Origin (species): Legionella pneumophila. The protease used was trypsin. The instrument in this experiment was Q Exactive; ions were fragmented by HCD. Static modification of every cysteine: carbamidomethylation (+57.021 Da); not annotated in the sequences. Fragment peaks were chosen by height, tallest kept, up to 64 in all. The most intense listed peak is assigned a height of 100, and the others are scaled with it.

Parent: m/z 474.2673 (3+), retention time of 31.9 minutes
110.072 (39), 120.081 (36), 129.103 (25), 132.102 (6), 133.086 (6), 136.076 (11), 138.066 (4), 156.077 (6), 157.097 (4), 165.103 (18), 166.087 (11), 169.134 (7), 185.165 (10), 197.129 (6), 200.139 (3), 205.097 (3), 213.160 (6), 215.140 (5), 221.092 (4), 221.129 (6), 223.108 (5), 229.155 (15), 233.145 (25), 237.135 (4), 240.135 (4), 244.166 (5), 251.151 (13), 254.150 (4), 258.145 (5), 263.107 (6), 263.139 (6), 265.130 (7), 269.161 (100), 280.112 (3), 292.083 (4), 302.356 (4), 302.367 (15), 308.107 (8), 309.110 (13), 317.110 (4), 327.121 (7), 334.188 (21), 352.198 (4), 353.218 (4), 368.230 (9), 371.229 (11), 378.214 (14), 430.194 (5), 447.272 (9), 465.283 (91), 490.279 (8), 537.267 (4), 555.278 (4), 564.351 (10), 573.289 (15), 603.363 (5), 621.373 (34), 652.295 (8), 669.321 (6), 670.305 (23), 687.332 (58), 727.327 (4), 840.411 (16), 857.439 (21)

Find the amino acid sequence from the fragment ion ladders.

The neutral mass is 1419.780 Da for the 3+ precursor at m/z 474.2673.

y ions: C-terminus first, starting mass water plus a proton (19.018):
y1 132.102: +113.084 = L/I
y2 269.161: +137.059 = H
y3 368.230: +99.069 = V
y4 465.283: +97.053 = P
y5 564.351: +99.068 = V
y6 621.373: +57.022 = G
Last y ion to whole peptide (MH+): 799.41 = unidentified residues

b fragments, read from the N-terminus, starting with one proton (1.007):
b2 258.145: +257.138 = a gap consistent with E + K, or R + T
b3 371.229: +113.084 = L/I
b5 573.289: +202.060 = a gap consistent with A + M, or D + S
b6 687.332: +114.043 = N
b8 857.439: +170.107 = a gap consistent with A + V, or G + L/I

Across the two ladders, b 687.332 to the complement of y 621.373: 113.09 = L/I

Together the steps give [gap 257.138]L[gap 202.060]NLGVPVHL, with each open stretch written as its mass. Leu and Ile weigh the same, so both are written L.

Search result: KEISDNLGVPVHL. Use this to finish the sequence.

- KE: calculated 257.138, observed 257.138
- SD: calculated 202.059, observed 202.060
Its calculated mass is 1419.772 Da, and the precursor gives 1419.780.

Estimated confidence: 0.99
Identified fragments:
mz,ion
110.072,Imm-H
129.103,int. GV-CO
132.102,y1+
157.097,int. GV
169.134,int. VP-CO
197.129,int. VP
233.145,y4++
237.135,int. VH
240.135,b2-H2O+
251.151,y2-H2O+
254.150,int. GVP
258.145,b2+
269.161,y2+
317.110,int. SDN
334.188,int. PVH
353.218,b3-H2O+
368.230,y3+
371.229,b3+
430.194,int. ISDN
447.272,y4-H2O+
465.283,y4+
555.278,b5-H2O+
564.351,y5+
573.289,b5+
621.373,y6+
669.321,b6-H2O+
670.305,b6-NH3+
687.332,b6+
840.411,b8-NH3+
857.439,b8+